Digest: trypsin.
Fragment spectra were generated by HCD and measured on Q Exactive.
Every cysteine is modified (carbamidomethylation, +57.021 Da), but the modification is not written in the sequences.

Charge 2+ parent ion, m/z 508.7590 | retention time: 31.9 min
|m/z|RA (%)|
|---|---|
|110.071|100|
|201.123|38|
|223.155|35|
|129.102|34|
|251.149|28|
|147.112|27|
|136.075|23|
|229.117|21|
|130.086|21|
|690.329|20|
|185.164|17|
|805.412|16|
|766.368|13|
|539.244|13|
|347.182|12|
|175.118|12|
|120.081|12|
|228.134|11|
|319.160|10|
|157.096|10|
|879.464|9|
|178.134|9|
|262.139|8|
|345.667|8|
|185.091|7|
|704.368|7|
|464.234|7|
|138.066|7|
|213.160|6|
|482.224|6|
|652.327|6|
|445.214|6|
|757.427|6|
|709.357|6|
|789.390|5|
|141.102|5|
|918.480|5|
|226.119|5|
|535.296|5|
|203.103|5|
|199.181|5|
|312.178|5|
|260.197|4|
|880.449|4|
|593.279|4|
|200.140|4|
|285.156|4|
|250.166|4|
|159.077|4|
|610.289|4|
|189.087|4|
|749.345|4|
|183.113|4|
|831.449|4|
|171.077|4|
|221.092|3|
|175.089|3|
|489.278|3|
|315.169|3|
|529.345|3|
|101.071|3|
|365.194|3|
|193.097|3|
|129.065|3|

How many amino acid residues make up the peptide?
9 residues.

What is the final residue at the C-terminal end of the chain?
That is lysine (K).

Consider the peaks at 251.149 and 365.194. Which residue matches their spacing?
The observed gap, 114.045, agrees with the residue mass of asparagine (N), 114.043.

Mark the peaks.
[(147.112, "y1"), (262.139, "y2"), (319.160, "y3"), (482.224, "y4"), (539.244, "y5"), (652.327, "y6"), (766.368, "y7"), (879.464, "y8"), (251.149, "b2"), (365.194, "b3"), (535.296, "b5"), (129.102, "y1-H2O"), (130.086, "y1-NH3"), (749.345, "y7-NH3"), (347.182, "b3-H2O"), (223.155, "a2"), (193.097, "internal GY-CO"), (200.140, "internal LN-CO"), (221.092, "internal GY"), (228.134, "internal LN"), (285.156, "internal NLG"), (110.071, "imm. H"), (136.075, "imm. Y")]

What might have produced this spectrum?
HLNLGYGDK
Probability correct: 99%